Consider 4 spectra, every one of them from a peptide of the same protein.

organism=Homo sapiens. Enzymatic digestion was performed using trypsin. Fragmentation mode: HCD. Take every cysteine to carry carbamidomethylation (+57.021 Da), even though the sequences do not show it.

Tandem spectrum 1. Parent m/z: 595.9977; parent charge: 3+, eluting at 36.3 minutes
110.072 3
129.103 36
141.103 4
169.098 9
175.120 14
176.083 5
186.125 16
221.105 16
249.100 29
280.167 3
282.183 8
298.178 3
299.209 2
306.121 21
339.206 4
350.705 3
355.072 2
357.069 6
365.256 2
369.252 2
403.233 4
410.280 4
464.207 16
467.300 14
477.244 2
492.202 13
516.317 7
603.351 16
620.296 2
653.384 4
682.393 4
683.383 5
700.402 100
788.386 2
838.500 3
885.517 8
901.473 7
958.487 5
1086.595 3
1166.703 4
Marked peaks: 110.072 Imm-H; 141.103 internal PA-CO; 169.098 internal PA; 175.120 y1; 186.125 internal GK; 221.105 a2; 249.100 b2; 280.167 internal PSL-H2O; 282.183 internal PAL; 298.178 internal PSL; 299.209 internal LGK; 306.121 b3; 339.206 internal PALG; 350.705 y6++; 403.233 y3; 410.280 internal KPAL; 464.207 a4; 467.300 internal PALGK; 492.202 b4; 516.317 y4; 603.351 y5; 620.296 b5; 682.393 y6-H2O; 683.383 y6-NH3; 700.402 y6; 788.386 b7; 885.517 y8; 901.473 b8; 958.487 b9; 1086.595 b10; 1166.703 y11
Putative peptide: (pyro)-QHGWKPALGKPSLVER
Match probability: 99%

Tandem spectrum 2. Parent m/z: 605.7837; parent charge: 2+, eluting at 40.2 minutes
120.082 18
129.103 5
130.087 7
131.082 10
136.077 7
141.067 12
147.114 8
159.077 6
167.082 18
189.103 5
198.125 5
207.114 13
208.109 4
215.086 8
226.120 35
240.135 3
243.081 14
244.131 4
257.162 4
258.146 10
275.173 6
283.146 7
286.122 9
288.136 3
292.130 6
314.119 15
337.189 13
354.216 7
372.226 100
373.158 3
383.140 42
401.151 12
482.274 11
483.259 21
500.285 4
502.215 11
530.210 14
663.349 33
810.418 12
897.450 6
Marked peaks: 120.082 Imm-F; 129.103 y1-H2O; 130.087 y1-NH3; 131.082 internal AS-CO; 136.077 Imm-Y; 141.067 internal AS-H2O; 147.114 y1; 159.077 internal AS; 198.125 internal QP-CO; 215.086 a2; 226.120 internal QP; 243.081 b2; 257.162 y2-H2O; 258.146 y2-NH3; 275.173 y2; 286.122 a3; 292.130 internal YQ; 314.119 b3; 354.216 y3-H2O; 372.226 y3; 373.158 a4; 383.140 b4-H2O; 401.151 b4; 482.274 y4-H2O; 483.259 y4-NH3; 500.285 y4; 530.210 b5-H2O; 663.349 y5; 810.418 y6; 897.450 y7
Putative peptide: (pyro)-QMASFYQPQK
Match probability: 99%

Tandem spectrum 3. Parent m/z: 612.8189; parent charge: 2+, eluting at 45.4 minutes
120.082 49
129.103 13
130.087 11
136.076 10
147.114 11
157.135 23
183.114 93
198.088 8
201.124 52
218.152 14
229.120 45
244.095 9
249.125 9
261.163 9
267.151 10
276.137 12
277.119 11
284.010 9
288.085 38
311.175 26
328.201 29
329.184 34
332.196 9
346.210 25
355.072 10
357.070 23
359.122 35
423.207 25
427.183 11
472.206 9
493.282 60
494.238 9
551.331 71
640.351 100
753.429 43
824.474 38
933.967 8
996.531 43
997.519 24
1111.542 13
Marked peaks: 120.082 Imm-F; 129.103 y1-H2O; 130.087 y1-NH3; 147.114 y1; 201.124 a2; 218.152 y2; 229.120 b2; 244.095 internal GN(deam)A; 261.163 internal IF; 276.137 internal FQ; 288.085 internal DGN(deam); 328.201 y3-H2O; 329.184 y3-NH3; 332.196 internal AIF; 346.210 y3; 359.122 internal DGN(deam)A; 423.207 internal FFQ; 472.206 b5; 493.282 y4; 640.351 y5; 753.429 y6; 824.474 y7; 996.531 y9; 1111.542 y10
Putative peptide: LDGN(deam)AIFFQAK
Match probability: 99%

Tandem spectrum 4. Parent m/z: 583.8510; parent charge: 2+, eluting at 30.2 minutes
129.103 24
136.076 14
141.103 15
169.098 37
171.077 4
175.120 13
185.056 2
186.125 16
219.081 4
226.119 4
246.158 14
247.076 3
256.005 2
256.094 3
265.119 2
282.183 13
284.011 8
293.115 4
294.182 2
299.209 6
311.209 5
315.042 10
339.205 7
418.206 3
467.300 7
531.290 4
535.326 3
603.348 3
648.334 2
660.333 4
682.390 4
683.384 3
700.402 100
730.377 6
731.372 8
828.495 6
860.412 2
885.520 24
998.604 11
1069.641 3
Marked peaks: 141.103 a2; 169.098 b2; 175.120 y1; 186.125 internal GK; 282.183 b3; 299.209 internal LGK; 311.209 a4; 339.205 b4; 467.300 b5; 535.326 y10++; 603.348 y5; 682.390 y6-H2O; 700.402 y6; 828.495 y7; 885.520 y8; 998.604 y9; 1069.641 y10
Putative peptide: PALGKPSLVER
Match probability: 99%

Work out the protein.
Chorion-specific transcription factor GCMb (GCM2, O75603).

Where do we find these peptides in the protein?
LDGNAIFFQAK (144-154), QMASFYQPQK (178-187), QHGWKPALGKPSLVER (330-345), PALGKPSLVER (335-345).

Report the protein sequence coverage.
They account for 37 of the protein's 506 residues (7%).